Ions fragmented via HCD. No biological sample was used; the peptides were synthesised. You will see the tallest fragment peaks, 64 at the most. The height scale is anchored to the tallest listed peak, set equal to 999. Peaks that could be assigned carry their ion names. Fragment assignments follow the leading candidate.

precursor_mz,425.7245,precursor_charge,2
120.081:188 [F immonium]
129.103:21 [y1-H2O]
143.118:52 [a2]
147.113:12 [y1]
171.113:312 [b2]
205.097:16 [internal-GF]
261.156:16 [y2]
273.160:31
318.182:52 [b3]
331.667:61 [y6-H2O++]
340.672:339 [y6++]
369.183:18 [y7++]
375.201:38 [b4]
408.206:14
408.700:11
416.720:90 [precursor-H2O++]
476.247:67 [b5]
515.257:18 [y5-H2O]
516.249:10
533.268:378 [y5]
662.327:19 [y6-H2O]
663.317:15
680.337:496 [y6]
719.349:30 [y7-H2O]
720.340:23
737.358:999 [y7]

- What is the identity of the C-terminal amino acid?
  Lysine, K.

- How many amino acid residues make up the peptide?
  The peptide is 8 residues long.

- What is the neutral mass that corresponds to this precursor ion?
  849.434 Da [(m/z − 1.00728) × 2].

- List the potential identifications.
  #1 IGFGTNNK 0.99

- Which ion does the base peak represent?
  m/z: 737.358 | Ion: y7 | Description: the last 7 residues (GFGTNNK), charge 1+